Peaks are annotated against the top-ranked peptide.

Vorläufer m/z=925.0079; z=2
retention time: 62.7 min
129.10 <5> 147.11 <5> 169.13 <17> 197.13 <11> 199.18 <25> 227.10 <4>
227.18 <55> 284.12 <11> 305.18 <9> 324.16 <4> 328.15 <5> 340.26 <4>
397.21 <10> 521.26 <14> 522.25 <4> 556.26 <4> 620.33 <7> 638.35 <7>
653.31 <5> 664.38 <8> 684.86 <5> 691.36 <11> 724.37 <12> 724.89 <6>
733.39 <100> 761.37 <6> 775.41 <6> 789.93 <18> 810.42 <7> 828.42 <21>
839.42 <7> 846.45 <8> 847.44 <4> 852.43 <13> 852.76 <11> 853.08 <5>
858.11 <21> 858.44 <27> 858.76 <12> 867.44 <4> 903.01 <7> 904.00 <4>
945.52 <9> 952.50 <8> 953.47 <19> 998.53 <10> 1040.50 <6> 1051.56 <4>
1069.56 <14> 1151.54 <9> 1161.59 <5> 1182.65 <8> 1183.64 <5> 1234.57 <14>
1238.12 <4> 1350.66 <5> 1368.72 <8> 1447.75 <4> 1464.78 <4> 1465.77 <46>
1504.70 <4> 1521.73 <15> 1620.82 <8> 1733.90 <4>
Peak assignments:
227.18 b(2)
199.18 a(2)
828.42 y(8)
521.26 y(5)
691.36 y(7)
284.12 int. PGE
397.21 int. LPGE
305.18 y(3)
810.42 y(8)-18
620.33 y(6)
147.11 y(1)
129.10 y(1)-18
340.26 b(3)
Best match: LLLPGELAK(mal)HAVSEGTK
ID confidence: 99%
PTMs: malonylation on K9 | Calculated monoisotopic mass: 1847.9993 Da | Mass error: +1.1 ppm | Intensity explained: 25% | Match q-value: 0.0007 | Neutral mass: 1848.001 Da | Residues the ladder does not order: P4-K9, S13-E14, G15-T16

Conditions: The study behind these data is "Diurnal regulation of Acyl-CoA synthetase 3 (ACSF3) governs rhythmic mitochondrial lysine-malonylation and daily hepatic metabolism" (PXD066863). The sample comes from Mus musculus. The sample was digested using trypsin. For these measurements the instrument was Orbitrap Exploris 480 and fragmentation was done by HCD.